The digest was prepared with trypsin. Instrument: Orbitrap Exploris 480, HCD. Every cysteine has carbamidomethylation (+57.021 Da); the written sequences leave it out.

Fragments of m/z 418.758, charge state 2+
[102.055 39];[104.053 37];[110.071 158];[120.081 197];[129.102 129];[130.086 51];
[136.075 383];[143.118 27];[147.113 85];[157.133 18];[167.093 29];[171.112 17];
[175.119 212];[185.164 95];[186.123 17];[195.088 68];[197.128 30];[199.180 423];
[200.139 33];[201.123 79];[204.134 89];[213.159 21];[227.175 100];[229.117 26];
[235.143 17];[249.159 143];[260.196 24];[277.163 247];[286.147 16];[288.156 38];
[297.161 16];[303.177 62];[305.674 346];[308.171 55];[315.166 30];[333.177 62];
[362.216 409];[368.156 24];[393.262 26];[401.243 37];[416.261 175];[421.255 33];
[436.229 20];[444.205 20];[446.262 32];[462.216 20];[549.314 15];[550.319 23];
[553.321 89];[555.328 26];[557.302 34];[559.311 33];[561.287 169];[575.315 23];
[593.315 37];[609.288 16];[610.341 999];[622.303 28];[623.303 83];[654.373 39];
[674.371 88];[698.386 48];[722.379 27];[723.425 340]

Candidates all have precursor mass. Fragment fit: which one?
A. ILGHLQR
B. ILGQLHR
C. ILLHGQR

Final answer: A, ILGHLQR.

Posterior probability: 99%
Assignments: 110.071 imm(H) | 143.118 LG-CO internal | 167.093 GH-CO internal | 171.112 LG internal | 175.119 y(1) | 195.088 GH internal | 199.180 a(2) | 227.175 b(2) | 277.163 y(4)++ | 286.147 y(2)-NH3 | 297.161 y(5)-NH3++ | 303.177 y(2) | 305.674 y(5)++ | 308.171 LGH internal | 362.216 y(6)++ | 393.262 a(4) | 416.261 y(3) | 421.255 b(4) | 436.229 GHLQ internal | 553.321 y(4) | 593.315 y(5)-NH3 | 610.341 y(5) | 723.425 y(6)